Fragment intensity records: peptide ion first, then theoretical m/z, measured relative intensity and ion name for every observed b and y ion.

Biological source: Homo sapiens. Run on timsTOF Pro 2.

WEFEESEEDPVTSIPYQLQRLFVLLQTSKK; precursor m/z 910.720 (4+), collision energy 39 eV
m=316.13 h=48 (b2)
m=463.20 h=63 (b3)
m=463.29 h=34 (y4)
m=591.35 h=56 (y5)
m=592.24 h=48 (b4)
m=721.28 h=58 (b5)
m=730.95 h=58 (y12^2)
m=808.31 h=34 (b6)
m=817.51 h=16 (y7)
m=937.36 h=16 (b7)
m=981.58 h=100 (y16^2)
m=1038.12 h=40 (y17^2)
m=1063.65 h=42 (y9)
m=1081.64 h=30 (y18^2)
m=1132.16 h=82 (y19^2)
m=1181.43 h=33 (b9)
m=1181.70 h=32 (y20^2)
m=1230.22 h=35 (y21^2)
m=1377.55 h=32 (b11)
m=1460.29 h=43 (y25^2)
m=1478.60 h=50 (b12)
m=1524.82 h=39 (y26^2)

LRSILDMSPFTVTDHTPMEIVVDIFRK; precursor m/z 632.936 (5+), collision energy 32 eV
m=357.22 h=54 (b3)
m=450.28 h=92 (y3)
m=458.75 h=100 (b8^2)
m=673.88 h=79 (y11^2)
m=678.39 h=80 (y5)
m=698.42 h=82 (b6)
m=777.46 h=18 (y6)
m=829.46 h=42 (b7)
m=857.44 h=70 (b15^2)
m=876.53 h=86 (y7)
m=916.49 h=52 (b8)
m=1001.03 h=75 (y17^2)

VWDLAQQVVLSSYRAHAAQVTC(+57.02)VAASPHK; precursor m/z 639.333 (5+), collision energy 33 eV
m=284.17 h=26 (y2)
m=286.15 h=19 (b2)
m=305.67 h=24 (y6^2)
m=355.20 h=14 (y7^2)
m=381.22 h=34 (y3)
m=401.18 h=46 (b3)
m=435.22 h=35 (y8^2)
m=468.26 h=27 (y4)
m=485.74 h=2 (y9^2)
m=514.27 h=42 (b4)
m=535.28 h=12 (y10^2)
m=539.29 h=44 (y5)
m=585.30 h=58 (b5)
m=599.31 h=32 (y11^2)
m=610.33 h=100 (y6)
m=634.82 h=3 (y12^2)
m=670.34 h=18 (y13^2)
m=709.40 h=50 (y7)
m=713.36 h=27 (b6)
m=738.87 h=20 (y14^2)
m=774.39 h=18 (y15^2)
m=823.44 h=16 (b14^2)
m=841.42 h=31 (b7)
m=869.43 h=39 (y8)
m=940.49 h=16 (b8)
m=963.01 h=13 (b17^2)
m=970.48 h=56 (y9)
m=977.49 h=10 (y18^2)
m=1021.01 h=11 (y19^2)
m=1039.56 h=18 (b9)
m=1062.55 h=20 (b19^2)
m=1069.55 h=13 (y10)
m=1077.55 h=15 (y20^2)
m=1127.08 h=14 (y21^2)
m=1152.64 h=16 (b10)
m=1162.61 h=14 (b21^2)
m=1176.62 h=10 (y22^2)
m=1197.60 h=6 (y11)
m=1240.65 h=12 (y23^2)
m=1268.64 h=11 (y12)
m=1339.68 h=11 (y13)

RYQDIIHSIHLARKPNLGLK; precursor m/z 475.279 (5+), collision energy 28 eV
m=317.22 h=21 (y3)
m=320.17 h=21 (b2)
m=430.30 h=25 (y4)
m=448.23 h=21 (b3)
m=498.82 h=67 (y9^2)
m=507.26 h=33 (b8^2)
m=555.36 h=29 (y10^2)
m=563.26 h=100 (b4)
m=623.89 h=41 (y11^2)
m=632.33 h=41 (b10^2)
m=641.40 h=22 (y6)
m=676.34 h=24 (b5)
m=680.43 h=15 (y12^2)
m=723.95 h=30 (y13^2)
m=789.43 h=39 (b6)
m=926.48 h=11 (b7)
m=996.63 h=45 (y9)
m=1013.52 h=8 (b8)
m=1109.72 h=31 (y10)
m=1126.60 h=41 (b9)
m=1246.77 h=20 (y11)

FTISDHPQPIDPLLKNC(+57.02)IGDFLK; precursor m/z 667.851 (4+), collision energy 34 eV
m=260.20 h=68 (y2)
m=407.27 h=78 (y3)
m=463.72 h=90 (b8^2)
m=512.25 h=74 (b9^2)
m=547.79 h=79 (y9^2)
m=579.31 h=48 (y5)
m=604.33 h=65 (y10^2)
m=660.87 h=83 (y11^2)
m=674.83 h=100 (b12^2)
m=692.40 h=40 (y6)
m=701.33 h=48 (b6)
m=709.40 h=81 (y12^2)
m=731.37 h=42 (b13^2)
m=766.91 h=68 (y13^2)
m=823.45 h=50 (y14^2)
m=852.43 h=14 (y7)
m=871.98 h=73 (y15^2)
m=926.44 h=61 (b8)
m=966.47 h=33 (y8)
m=984.53 h=33 (y17^2)
m=989.00 h=40 (b17^2)
m=1053.06 h=50 (y18^2)
m=1094.57 h=33 (y9)
m=1110.58 h=60 (y19^2)
m=1136.57 h=26 (b10)
m=1207.65 h=25 (y10)
m=1210.64 h=33 (y21^2)
m=1320.73 h=34 (y11)
m=1417.79 h=22 (y12)

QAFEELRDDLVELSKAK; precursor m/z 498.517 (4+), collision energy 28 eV
m=338.21 h=31 (y6^2)
m=346.24 h=34 (y3)
m=347.17 h=43 (b3)
m=433.28 h=70 (y4)
m=444.28 h=49 (y8^2)
m=495.24 h=61 (b8^2)
m=546.36 h=100 (y5)
m=552.75 h=96 (b9^2)
m=637.36 h=10 (y11^2)
m=675.40 h=76 (y6)
m=693.90 h=80 (y12^2)
m=758.42 h=50 (y13^2)
m=774.47 h=48 (y7)
m=822.94 h=37 (y14^2)
m=874.44 h=41 (b7)
m=896.48 h=58 (y15^2)
m=989.47 h=14 (b8)
m=1104.50 h=43 (b9)
m=1217.58 h=47 (b10)

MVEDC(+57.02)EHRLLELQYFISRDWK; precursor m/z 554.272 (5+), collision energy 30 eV
m=333.19 h=80 (y2)
m=402.72 h=94 (y6^2)
m=476.26 h=53 (y7^2)
m=557.79 h=61 (y8^2)
m=642.30 h=53 (b10^2)
m=678.36 h=83 (y10^2)
m=691.35 h=58 (y5)
m=706.82 h=65 (b11^2)
m=799.42 h=49 (y12^2)
m=804.44 h=100 (y6)
m=951.50 h=57 (y7)
m=1057.42 h=22 (b8)
m=1114.57 h=15 (y8)

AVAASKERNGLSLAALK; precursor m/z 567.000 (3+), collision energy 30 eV
m=242.15 h=19 (b3)
m=260.20 h=14 (y2)
m=313.19 h=10 (b4)
m=331.23 h=5 (y3)
m=400.22 h=7 (b5)
m=402.27 h=17 (y4)
m=464.25 h=11 (b9^2)
m=515.36 h=12 (y5)
m=521.82 h=11 (y10^2)
m=528.31 h=21 (b6)
m=586.34 h=38 (y11^2)
m=592.82 h=13 (b12^2)
m=602.39 h=18 (y6)
m=649.36 h=19 (b13^2)
m=650.39 h=26 (y12^2)
m=657.36 h=14 (b7)
m=684.88 h=28 (b14^2)
m=693.91 h=100 (y13^2)
m=715.47 h=11 (y7)
m=720.40 h=74 (b15^2)
m=729.43 h=74 (y14^2)
m=764.94 h=52 (y15^2)
m=772.49 h=11 (y8)
m=776.94 h=10 (b16^2)
m=813.46 h=5 (b8)
m=814.48 h=9 (y16^2)
m=886.54 h=7 (y9)
m=927.50 h=13 (b9)
m=1042.64 h=11 (y10)
m=1097.61 h=1 (b11)
m=1171.68 h=14 (y11)
m=1297.72 h=5 (b13)
m=1386.81 h=3 (y13)

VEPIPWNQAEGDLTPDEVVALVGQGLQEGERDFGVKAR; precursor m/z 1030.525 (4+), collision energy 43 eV
m=229.12 h=35 (b2)
m=326.17 h=43 (b3)
m=439.26 h=45 (b4)
m=474.77 h=48 (y8^2)
m=677.41 h=36 (y6)
m=696.35 h=68 (y12^2)
m=722.39 h=30 (b6)
m=781.41 h=100 (y14^2)
m=836.43 h=15 (b7)
m=845.44 h=43 (y15^2)
m=873.95 h=66 (y16^2)
m=923.48 h=63 (y17^2)
m=964.49 h=38 (b8)
m=980.02 h=72 (y18^2)
m=1015.54 h=52 (y19^2)
m=1035.53 h=35 (b9)
m=1065.08 h=41 (y20^2)
m=1077.58 h=38 (y9)
m=1114.61 h=47 (y21^2)
m=1164.57 h=36 (b10)
m=1179.13 h=60 (y22^2)
m=1236.65 h=67 (y23^2)
m=1285.17 h=54 (y24^2)
m=1335.70 h=57 (y25^2)
m=1336.62 h=46 (b12)
m=1392.24 h=28 (y26^2)
m=1449.70 h=26 (b13)
m=1449.75 h=21 (y27^2)
m=1478.26 h=53 (y28^2)
m=1550.75 h=55 (b14)
m=1647.80 h=55 (b15)

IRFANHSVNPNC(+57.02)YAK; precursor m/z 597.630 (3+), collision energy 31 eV
m=370.20 h=62 (b6^2)
m=376.67 h=30 (y6^2)
m=381.21 h=30 (y3)
m=413.72 h=89 (b7^2)
m=463.25 h=73 (b8^2)
m=488.30 h=27 (b4)
m=520.28 h=38 (b9^2)
m=541.24 h=48 (y4)
m=595.27 h=50 (y10^2)
m=602.34 h=40 (b5)
m=625.82 h=59 (b11^2)
m=655.29 h=41 (y5)
m=687.81 h=48 (y12^2)
m=705.84 h=68 (b12^2)
m=739.40 h=61 (b6)
m=752.34 h=78 (y6)
m=761.35 h=62 (y13^2)
m=787.37 h=56 (b13^2)
m=826.43 h=42 (b7)
m=866.38 h=100 (y7)
m=925.50 h=14 (b8)
m=965.45 h=44 (y8)
m=1039.54 h=15 (b9)
m=1052.48 h=55 (y9)

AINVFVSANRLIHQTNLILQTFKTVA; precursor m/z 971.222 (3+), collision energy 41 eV
m=290.17 h=92 (y3)
m=299.17 h=64 (b3)
m=398.24 h=43 (b4)
m=418.27 h=63 (y4)
m=644.38 h=48 (b6)
m=649.88 h=58 (b12^2)
m=666.38 h=34 (y6)
m=718.41 h=43 (b13^2)
m=782.44 h=63 (b14^2)
m=794.44 h=43 (y7)
m=807.45 h=100 (y14^2)
m=889.99 h=70 (b16^2)
m=907.52 h=63 (y8)
m=946.53 h=46 (b17^2)
m=1003.07 h=98 (b18^2)
m=1055.61 h=63 (y18^2)
m=1059.61 h=66 (b19^2)
m=1123.64 h=73 (b20^2)
m=1134.64 h=26 (y20^2)
m=1184.18 h=50 (y21^2)
m=1185.67 h=60 (b11)
m=1247.70 h=88 (b22^2)
m=1247.74 h=56 (y11)
m=1257.71 h=73 (y22^2)
m=1307.25 h=57 (y23^2)
m=1311.75 h=70 (b23^2)
m=1348.78 h=32 (y12)
m=1435.82 h=37 (b13)
m=1476.84 h=22 (y13)

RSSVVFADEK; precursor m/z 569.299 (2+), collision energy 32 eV
m=276.16 h=48 (y2)
m=391.18 h=57 (y3)
m=430.24 h=32 (b4)
m=462.22 h=45 (y4)
m=529.31 h=56 (b5)
m=609.29 h=68 (y5)
m=676.38 h=14 (b6)
m=708.36 h=36 (y6)
m=747.41 h=42 (b7)
m=862.44 h=100 (b8)
m=981.49 h=10 (y9)
m=991.48 h=29 (b9)